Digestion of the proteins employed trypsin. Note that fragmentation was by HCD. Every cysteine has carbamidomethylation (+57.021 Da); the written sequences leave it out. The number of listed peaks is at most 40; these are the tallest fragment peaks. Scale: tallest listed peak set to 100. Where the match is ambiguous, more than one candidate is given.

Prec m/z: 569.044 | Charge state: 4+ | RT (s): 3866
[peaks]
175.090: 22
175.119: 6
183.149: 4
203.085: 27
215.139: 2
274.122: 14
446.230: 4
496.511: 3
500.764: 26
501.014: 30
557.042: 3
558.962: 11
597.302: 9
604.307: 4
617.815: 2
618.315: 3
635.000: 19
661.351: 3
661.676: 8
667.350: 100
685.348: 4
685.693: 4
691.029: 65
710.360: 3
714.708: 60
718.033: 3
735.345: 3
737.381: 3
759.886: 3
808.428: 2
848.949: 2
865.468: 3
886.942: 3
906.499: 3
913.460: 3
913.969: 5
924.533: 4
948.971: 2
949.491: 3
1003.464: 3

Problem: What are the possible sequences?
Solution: {"MAAPIDRVGQTIERMGSGVER": 0.99}

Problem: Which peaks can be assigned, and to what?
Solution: 175.090 (a2) | 175.119 (y1) | 203.085 (b2) | 215.139 (int. TI) | 274.122 (b3) | 446.230 (y8++) | 500.764 (y18++++) | 501.014 (y18++++ isotope) | 558.962 (y15+++) | 597.302 (y16+++) | 604.307 (y6) | 617.815 (y11++) | 618.315 (y11++ isotope) | 635.000 (y17+++) | 667.350 (y18+++) | 691.029 (y19+++) | 710.360 (y13++) | 714.708 (y20+++) | 735.345 (y7) | 737.381 (b7-H2O) | 759.886 (y14++) | 886.942 (y16-NH3++) | 1003.464 (y9-NH3)